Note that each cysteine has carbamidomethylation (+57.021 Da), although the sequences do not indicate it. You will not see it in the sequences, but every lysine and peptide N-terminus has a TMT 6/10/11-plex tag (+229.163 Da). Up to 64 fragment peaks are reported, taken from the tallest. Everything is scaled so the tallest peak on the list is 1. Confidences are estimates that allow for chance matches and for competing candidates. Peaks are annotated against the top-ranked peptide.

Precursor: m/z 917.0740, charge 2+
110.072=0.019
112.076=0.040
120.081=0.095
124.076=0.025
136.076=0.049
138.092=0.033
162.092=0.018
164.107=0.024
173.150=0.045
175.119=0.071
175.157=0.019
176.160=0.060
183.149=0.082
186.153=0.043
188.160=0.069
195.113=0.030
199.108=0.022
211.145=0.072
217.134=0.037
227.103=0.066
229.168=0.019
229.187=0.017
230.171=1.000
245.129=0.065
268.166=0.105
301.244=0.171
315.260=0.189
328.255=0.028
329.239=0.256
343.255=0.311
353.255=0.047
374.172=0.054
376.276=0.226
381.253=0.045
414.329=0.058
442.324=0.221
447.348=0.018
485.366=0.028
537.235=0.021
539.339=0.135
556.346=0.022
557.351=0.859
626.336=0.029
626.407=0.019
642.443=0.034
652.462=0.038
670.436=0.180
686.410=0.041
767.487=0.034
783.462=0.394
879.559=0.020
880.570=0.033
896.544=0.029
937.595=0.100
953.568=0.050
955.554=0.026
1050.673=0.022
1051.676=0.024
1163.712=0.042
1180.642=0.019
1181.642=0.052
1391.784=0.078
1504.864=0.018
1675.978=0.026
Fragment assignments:
376.276	y1 +K
539.339	y2 +Y
686.410	y3 +F
783.462	y4 +P
896.544	y5 +L
953.568	y6 +G
1163.712	y8 +PL
343.255	b1 +L
442.324	b2 +V
557.351	b3 +D
670.436	b4 +L
767.487	b5 +P
880.570	b6 +L
937.595	b7 +G
1050.673	b8 +L
315.260	a1
414.329	a2
642.443	a4
183.149	int LP-CO
211.145	int LP
217.134	int PF-CO
245.129	int PF
268.166	int PLG
381.253	int LPLG
120.081	F immonium
136.076	Y immonium
230.171	tag ion
1051.676	b8 isotope
Hits:
1) LVDLPLGLPFYK (prob. 0.99)
Molecular formula: C85[13C]8H147N15[15N]2O20
Calculated mass: 1832.1217 Da
Error: +6.4 ppm
Backbone bonds with an ion: 11 of 11
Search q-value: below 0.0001
From protein: E3 ubiquitin-protein ligase TRIP12 (Trip12, G5E870)
Location: 1746-1757
Taxon: Mus musculus
Precursor neutral mass: 1832.133 Da
Order not fixed by the main ion series: none

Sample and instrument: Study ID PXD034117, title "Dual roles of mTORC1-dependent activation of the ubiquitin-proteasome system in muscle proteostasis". Biological source: Mus musculus. Conditions of this sample: material: skeletal muscle. Protease: trypsin. Measured on Q Exactive HF.